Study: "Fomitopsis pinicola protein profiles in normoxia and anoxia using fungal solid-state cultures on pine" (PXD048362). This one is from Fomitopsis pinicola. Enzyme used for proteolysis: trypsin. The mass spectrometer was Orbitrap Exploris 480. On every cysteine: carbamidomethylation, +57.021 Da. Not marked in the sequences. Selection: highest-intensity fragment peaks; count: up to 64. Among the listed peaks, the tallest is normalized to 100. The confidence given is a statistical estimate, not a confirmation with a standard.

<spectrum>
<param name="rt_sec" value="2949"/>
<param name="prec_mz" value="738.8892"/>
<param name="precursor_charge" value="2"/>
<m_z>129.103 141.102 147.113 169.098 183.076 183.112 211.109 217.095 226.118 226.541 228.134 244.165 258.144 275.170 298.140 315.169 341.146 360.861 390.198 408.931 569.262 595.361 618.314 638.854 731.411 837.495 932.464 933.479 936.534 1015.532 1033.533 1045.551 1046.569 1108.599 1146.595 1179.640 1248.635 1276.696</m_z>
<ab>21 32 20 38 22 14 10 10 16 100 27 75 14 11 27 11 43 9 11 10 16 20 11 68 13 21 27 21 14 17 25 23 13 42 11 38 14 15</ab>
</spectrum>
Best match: (+42.01)-SAPAGDVEIHTLPK - near certain, 99%
Modified residues: acetylation on the N-terminus
Molecular formula: C65H105N17O22
Theoretical neutral mass: 1475.7620 Da
Precursor error: +1.2 ppm
Explained intensity: 48%
Backbone bonds with an ion: 8 of 13
From protein: dihydroxy-acid dehydratase (FOMPIDRAFT_1021759, S8EMA7)
Residues: 2-15
Order not shown by the fragments: S1-A2, G5-D6, E8-I9, H10-L12
Annotation:
129.103,y1-H2O
147.113,y1
183.076,b2-H2O
226.118,int PAG
244.165,y2
298.140,b3
341.146,int PAGD
595.361,y5
638.854,y12++
837.495,y7
936.534,y8
1108.599,y10
1179.640,y11
1276.696,y12
Probably co-isolated: LNTTLSNLEVDQK/2 at m/z 737.89, with b2 228.134, y2 275.170, y3 390.198, y5 618.314, y8 932.464, y9 1045.551